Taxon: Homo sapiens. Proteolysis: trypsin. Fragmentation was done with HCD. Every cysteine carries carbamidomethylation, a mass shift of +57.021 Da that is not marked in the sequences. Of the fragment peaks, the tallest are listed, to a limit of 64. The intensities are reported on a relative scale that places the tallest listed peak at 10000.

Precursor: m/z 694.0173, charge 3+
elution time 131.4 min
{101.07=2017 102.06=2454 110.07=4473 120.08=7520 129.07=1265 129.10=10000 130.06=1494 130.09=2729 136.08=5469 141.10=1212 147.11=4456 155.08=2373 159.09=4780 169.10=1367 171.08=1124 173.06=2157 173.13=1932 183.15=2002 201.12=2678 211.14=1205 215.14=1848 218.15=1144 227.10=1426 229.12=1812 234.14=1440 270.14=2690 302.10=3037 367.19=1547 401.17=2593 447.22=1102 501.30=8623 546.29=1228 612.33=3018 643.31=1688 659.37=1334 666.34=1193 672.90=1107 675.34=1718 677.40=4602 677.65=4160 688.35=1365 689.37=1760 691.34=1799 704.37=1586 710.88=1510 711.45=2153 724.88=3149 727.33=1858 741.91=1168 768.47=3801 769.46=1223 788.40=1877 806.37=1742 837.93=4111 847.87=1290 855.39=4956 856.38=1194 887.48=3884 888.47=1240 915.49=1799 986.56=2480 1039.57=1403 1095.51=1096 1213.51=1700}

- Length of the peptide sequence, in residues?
  Peptide length = 19 residues.

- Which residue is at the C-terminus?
  Lysine, symbol K.

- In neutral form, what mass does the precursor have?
  2079.030 Da, where the mass equals 3 times (m/z − 1.00728).

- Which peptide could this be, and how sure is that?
  RTPQEDQWDGVGPIPGLSK
Confidence: firm

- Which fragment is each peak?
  {"147.11": "y1", "234.14": "y2", "501.30": "y5", "711.45": "y7", "768.47": "y8", "1039.57": "y11", "727.33": "b6", "855.39": "b7", "1213.51": "b10", "129.10": "y1-H2O", "130.09": "y1-NH3", "688.35": "precursor-NH3 3+", "101.07": "Q immonium", "102.06": "E immonium", "159.09": "W immonium"}

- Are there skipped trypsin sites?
  Number missed: 1, directly after R1.

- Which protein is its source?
  Plakophilin-4 (PKP4, Q99569), residues 795 to 813.

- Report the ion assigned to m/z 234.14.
  Identity of m/z 234.14: y2 - the last 2 residues (SK), charge 1+.

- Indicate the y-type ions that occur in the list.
  y1, y2, y5, y7, y8 and y11.